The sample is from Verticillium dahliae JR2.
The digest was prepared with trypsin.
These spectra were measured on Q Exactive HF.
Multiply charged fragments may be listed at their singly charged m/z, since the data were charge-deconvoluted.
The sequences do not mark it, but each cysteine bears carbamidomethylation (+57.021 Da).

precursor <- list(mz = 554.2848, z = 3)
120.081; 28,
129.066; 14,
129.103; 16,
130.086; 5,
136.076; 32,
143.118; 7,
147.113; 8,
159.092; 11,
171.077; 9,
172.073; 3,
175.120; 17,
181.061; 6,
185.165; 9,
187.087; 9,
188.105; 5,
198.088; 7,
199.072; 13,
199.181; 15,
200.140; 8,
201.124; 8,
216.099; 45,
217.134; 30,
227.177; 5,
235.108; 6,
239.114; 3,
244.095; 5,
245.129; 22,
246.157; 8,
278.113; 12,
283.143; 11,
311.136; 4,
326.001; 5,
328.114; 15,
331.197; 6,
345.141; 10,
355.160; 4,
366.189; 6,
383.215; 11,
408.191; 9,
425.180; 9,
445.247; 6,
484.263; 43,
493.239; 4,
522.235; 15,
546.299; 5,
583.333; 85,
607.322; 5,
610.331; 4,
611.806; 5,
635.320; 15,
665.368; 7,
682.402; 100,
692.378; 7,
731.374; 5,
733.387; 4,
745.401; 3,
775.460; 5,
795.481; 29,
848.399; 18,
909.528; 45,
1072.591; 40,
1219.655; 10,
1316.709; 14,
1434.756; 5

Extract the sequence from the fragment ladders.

The precursor, m/z 554.2848 with charge state 3+, has neutral mass 1659.833 Da.

y series from the C-terminal end, starting value H2O + H+ (19.018):
y1 175.120: +156.102 = R
y2 246.157: +71.037 = A
y3 383.215: +137.058 = H
y4 484.263: +101.048 = T
y5 583.333: +99.070 = V
y6 682.402: +99.069 = V
y7 795.481: +113.079 = L/I
y8 909.528: +114.047 = N
y9 1072.591: +163.063 = Y
y10 1219.655: +147.064 = F
y11 1316.709: +97.054 = P
Last y -> MH+ (whole peptide): 344.13 = a gap that this step does not resolve

Take a proton (1.007) as the start and read the b series from the N-terminus:
b2 216.099: +215.092 = possibly N + T, or Q + S
b3 345.141: +129.042 = E

The steps fix <215.092>EPFYNLVVTHAR, where a mass stands for residues that they leave open. L stands for leucine or isoleucine, which have the same mass.

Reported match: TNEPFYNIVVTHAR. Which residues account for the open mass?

215.092 = TN (calculated 215.091)
The peptide's calculated mass is 1659.837 Da.

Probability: 99%
Peak labels:
ion	m/z
y_1	175.120
y_2	246.157
y_3	383.215
y_4	484.263
y_5	583.333
y_6	682.402
y_7	795.481
y_8	909.528
y_9	1072.591
y_10	1219.655
y_10++	610.331
y_11	1316.709
b_2	216.099
b_3	345.141
y_3-NH3	366.189
y_6-NH3	665.368
b_2-H2O	198.088
b_2-NH3	199.072
b_3-NH3	328.114
a_2	188.105
int(VT)	201.124
int(PF-CO)	217.134
int(TH)	239.114
int(NE)	244.095
int(PF)	245.129
int(YN)	278.113
int(FY-CO)	283.143
int(FY)	311.136
int(PFY)	408.191
int(FYN)	425.180
int(PFYN)	522.235
int(PFYNI)	635.320
immonium F	120.081
immonium Y	136.076